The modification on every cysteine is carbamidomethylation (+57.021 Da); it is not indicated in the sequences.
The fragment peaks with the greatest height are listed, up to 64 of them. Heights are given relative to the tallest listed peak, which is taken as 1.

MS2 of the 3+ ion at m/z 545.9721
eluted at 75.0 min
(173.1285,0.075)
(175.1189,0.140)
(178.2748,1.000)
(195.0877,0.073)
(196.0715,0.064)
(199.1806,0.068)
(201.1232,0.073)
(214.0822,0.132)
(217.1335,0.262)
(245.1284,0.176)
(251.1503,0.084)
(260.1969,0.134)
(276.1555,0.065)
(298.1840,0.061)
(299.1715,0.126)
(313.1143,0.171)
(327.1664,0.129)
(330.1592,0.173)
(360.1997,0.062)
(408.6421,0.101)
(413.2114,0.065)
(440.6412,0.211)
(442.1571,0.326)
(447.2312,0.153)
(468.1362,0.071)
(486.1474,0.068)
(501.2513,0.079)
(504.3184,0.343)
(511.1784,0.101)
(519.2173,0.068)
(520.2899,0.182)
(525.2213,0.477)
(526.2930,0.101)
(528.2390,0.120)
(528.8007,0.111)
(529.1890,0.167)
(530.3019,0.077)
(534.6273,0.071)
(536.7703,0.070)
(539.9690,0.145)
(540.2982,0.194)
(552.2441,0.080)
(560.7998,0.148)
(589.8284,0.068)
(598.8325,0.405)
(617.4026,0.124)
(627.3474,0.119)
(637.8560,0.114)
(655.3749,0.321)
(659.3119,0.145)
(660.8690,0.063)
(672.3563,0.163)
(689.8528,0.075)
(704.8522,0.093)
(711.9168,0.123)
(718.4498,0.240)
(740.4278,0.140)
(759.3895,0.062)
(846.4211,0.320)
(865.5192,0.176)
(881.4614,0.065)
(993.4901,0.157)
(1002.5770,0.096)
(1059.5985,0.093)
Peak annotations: y10++ (598.8325), y4+ (504.3184), y11++ (655.3749), y6+ (718.4498), prec-NH3+++ (540.2982), y7+ (865.5192), prec-H2O+++ (539.9690), y13++ (740.4278), y2+ (260.1969), b2+ (214.0822), b3+ (327.1664), a3+ (299.1715), y5+ (617.4026), y12++ (711.9168), y8+ (1002.5770), y9+ (1059.5985), b9-H2O++ (501.2513), y9++ (530.3019), y10-H2O++ (589.8284), b2-H2O+ (196.0715)
Sequences that fit:
1. [+42.0106]-NGLLHGHFTLPFLK (prob. 85%)
Mods: acetylation on the N-terminus
Calculated mass: 1634.8933 Da
Error: +0.7 ppm
Intensity explained: 33%
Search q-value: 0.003
Observed mass: 1634.894 Da
Stretches of unproven order: P11-F12, L13-K14

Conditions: Digestion: trypsin. Note that the instrument was Orbitrap Fusion Lumos.